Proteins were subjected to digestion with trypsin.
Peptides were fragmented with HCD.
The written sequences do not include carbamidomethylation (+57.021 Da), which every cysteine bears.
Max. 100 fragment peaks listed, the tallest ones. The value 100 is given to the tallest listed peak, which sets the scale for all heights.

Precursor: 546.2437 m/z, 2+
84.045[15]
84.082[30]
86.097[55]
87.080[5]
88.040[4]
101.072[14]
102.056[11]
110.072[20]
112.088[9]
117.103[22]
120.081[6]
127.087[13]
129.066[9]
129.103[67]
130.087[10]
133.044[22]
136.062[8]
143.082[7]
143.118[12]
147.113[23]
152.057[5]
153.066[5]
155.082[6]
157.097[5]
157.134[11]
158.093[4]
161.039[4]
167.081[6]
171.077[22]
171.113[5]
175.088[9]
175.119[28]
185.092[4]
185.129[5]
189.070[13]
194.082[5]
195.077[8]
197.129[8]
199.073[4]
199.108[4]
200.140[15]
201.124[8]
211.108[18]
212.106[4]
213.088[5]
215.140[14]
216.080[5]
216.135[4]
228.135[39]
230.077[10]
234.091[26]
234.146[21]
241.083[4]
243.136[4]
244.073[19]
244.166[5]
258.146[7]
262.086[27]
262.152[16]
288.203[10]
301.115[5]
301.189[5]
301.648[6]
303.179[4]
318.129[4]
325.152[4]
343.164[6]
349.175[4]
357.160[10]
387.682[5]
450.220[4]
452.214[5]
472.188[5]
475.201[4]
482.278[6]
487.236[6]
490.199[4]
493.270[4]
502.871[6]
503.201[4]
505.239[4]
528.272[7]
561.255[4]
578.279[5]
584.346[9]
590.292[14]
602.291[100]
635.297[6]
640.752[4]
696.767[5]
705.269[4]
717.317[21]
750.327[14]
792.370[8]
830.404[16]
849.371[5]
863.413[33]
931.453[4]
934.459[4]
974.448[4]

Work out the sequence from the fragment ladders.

Neutral mass 1090.473 Da (precursor m/z 546.2437, 2+).

For the y series, read from the C-terminus and start from water plus a proton (19.018):
y1 175.119: +156.101 = R
y2 262.152: +87.033 = S
y4 505.239: +243.087 = a gap, perhaps D + Q, or E + N, or G + W
y5 602.291: +97.052 = P
y6 717.317: +115.026 = D
y7 830.404: +113.087 = L/I
y8 931.453: +101.049 = T
End of the y ladder to MH+: 160.03 = C(+57.02)

b series from the N-terminal end, starting value H+ (1.007):
b2 262.086: +261.079 = a gap, perhaps C(+57.02) + T, or M(+15.99) + N
b4 490.199: +228.113 = a gap, perhaps D + L/I, or E + V, or M + P

Partial sequence: CTLDP<243.087>SR. L = Leu or Ile.

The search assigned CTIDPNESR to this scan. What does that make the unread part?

The gap of 243.087 is NE, calculated 243.086.
Total: 1090.471 Da calculated, 1090.473 Da from the precursor.

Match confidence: secure
Interpreted peaks: immonium E-H2O at 84.045; immonium L/I at 86.097; immonium D at 88.040; immonium E at 102.056; immonium R-NH3 at 112.088; a(1) at 133.044; y(1)-NH3 at 158.093; y(1) at 175.119; a(2) at 234.091; b(2)-H2O at 244.073; b(2) at 262.086; y(2) at 262.152; y(5)²⁺ at 301.648; b(3)-H2O at 357.160; b(4)-H2O at 472.188; b(4) at 490.199; y(4) at 505.239; y(5) at 602.291; y(6) at 717.317; y(7) at 830.404; y(8) at 931.453